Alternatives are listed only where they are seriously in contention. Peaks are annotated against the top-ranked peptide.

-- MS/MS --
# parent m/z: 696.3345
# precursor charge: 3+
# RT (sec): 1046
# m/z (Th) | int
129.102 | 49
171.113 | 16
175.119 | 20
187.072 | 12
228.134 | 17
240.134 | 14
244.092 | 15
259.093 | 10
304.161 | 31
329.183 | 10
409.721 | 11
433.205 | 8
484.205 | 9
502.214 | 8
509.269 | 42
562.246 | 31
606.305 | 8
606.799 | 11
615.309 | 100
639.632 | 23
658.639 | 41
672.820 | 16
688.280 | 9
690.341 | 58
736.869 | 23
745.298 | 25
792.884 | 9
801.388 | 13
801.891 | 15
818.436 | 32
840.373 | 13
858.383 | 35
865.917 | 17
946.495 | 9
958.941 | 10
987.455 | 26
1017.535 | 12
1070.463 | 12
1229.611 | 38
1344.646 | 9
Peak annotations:
mz,ion
175.119,y1 +R
304.161,y2 +E
433.205,y3 +E
562.246,y4 +E
690.341,y5 +K
818.436,y6 +K
409.721,y6^2+
946.495,y7 +Q
1017.535,y8 +A
509.269,y8^2+
1229.611,y10 +PD
615.309,y10^2+
1344.646,y11 +D
672.820,y11^2+
736.869,y12^2+ +K
801.388,y13^2+ +E
865.917,y14^2+ +E
958.941,y16^2+ +GE
639.632,y16^3+
987.455,y17^2+ +G
658.639,y17^3+
171.113,b2 +LG
228.134,b3 +G
858.383,b8
1070.463,b10 +PD
606.305,y10-H2O^2+
606.799,y10-NH3^2+
792.884,y13-NH3^2+
840.373,b8-H2O
187.072,int(GE)
244.092,int(GGE)
259.093,int(EE)
502.214,int(EEKD)
801.891,y13^2+ isotope
Proposed sequence: LGGEEEKDPDAQKKEEER (99%)
Chemical formula: C85H139N25O36; Monoisotopic mass: 2085.9815 Da; Error: +0.1 ppm; Matched intensity: 87%; Species: Homo sapiens; Neutral mass: 2085.982 Da

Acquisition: organism=Homo sapiens. Sample details: clinical group: histologically normal; time: adult; material: frontal cortex; extract: basic reversed-phase peptide fractionation; method: basic reversed-phase fractionation, LTQ Orbitrap Elite; fraction: 06. Spectra were acquired by HCD fragmentation.